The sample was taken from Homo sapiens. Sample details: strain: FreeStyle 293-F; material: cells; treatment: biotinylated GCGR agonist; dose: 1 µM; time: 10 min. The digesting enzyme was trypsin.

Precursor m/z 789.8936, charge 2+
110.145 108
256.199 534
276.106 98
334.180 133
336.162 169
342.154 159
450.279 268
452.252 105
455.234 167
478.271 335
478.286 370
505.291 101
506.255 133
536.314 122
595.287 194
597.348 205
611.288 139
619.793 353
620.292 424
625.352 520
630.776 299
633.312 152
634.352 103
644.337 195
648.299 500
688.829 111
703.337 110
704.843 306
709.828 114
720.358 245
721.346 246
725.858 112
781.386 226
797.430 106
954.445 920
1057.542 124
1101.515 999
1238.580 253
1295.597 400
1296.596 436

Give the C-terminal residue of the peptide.
The residue is arginine (R).

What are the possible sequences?
(cam)-IIGHFYASQMAQR - 0.85

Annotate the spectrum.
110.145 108 unassigned
256.199 534 a2
276.106 98 unassigned
334.180 133 unassigned
336.162 169 unassigned
342.154 159 int GHF
450.279 268 unassigned
452.252 105 unassigned
455.234 167 unassigned
478.271 335 b4
478.286 370 unassigned
505.291 101 unassigned
506.255 133 unassigned
536.314 122 unassigned
595.287 194 unassigned
597.348 205 a5
611.288 139 y10-NH3²⁺
619.793 353 y10²⁺
620.292 424 y10²⁺ iso1
625.352 520 b5
630.776 299 unassigned
633.312 152 y5
634.352 103 unassigned
644.337 195 unassigned
648.299 500 y11²⁺
688.829 111 unassigned
703.337 110 unassigned
704.843 306 y12²⁺
709.828 114 unassigned
720.358 245 y6
721.346 246 unassigned
725.858 112 unassigned
781.386 226 precursor-NH3²⁺
797.430 106 unassigned
954.445 920 y8
1057.542 124 unassigned
1101.515 999 y9
1238.580 253 y10
1295.597 400 y11
1296.596 436 y11 iso1

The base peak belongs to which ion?
The identity of the m/z 1101.515 peak is y9: the last 9 residues (FYASQMAQR), charge 1+.

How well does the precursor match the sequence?
The computed m/z is 789.8959; the error is therefore -2.9 ppm.

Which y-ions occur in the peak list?
y5, y6, y8, y9, y10, y11 and y12.